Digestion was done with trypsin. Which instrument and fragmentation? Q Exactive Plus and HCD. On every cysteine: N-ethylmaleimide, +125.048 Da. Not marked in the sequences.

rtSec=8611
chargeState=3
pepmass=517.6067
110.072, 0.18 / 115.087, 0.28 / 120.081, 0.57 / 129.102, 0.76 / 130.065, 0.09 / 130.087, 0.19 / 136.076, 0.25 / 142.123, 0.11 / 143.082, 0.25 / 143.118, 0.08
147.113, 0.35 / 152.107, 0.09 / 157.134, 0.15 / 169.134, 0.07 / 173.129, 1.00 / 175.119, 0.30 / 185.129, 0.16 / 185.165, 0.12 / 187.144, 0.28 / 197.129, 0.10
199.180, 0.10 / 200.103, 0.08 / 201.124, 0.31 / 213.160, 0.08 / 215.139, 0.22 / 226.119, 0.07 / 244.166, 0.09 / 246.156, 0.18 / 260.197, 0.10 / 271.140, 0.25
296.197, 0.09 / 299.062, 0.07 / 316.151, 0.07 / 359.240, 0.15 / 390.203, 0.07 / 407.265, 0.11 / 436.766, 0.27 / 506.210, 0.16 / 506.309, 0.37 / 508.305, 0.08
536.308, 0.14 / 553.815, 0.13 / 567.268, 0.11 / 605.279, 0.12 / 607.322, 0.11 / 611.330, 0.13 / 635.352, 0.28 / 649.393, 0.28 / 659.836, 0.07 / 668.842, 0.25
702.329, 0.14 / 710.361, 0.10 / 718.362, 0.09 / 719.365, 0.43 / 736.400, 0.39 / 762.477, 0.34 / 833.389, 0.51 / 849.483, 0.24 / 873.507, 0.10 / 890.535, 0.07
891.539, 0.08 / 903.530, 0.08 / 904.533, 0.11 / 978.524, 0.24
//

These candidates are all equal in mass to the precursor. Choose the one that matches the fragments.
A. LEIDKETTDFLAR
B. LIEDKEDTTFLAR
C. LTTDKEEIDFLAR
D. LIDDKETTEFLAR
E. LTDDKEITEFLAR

E, that is, LTDDKEITEFLAR. Matches among the b and y ions: 5 for A, 5 for B, 7 for C, 7 for D and 14 for E.

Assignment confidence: 99%
Annotation:
| m/z | ion |
|---|---|
| 120.081 | imm(F) |
| 175.119 | y(1) |
| 187.144 | a(2) |
| 197.129 | b(2)-H2O |
| 215.139 | b(2) |
| 246.156 | y(2) |
| 359.240 | y(3) |
| 390.203 | internal EFL |
| 506.309 | y(4) |
| 553.815 | y(9)^2 |
| 611.330 | y(10)^2 |
| 635.352 | y(5) |
| 659.836 | y(11)-H2O^2 |
| 668.842 | y(11)^2 |
| 702.329 | b(6) |
| 710.361 | y(12)-H2O^2 |
| 719.365 | y(12)^2 |
| 736.400 | y(6) |
| 849.483 | y(7) |
| 978.524 | y(8) |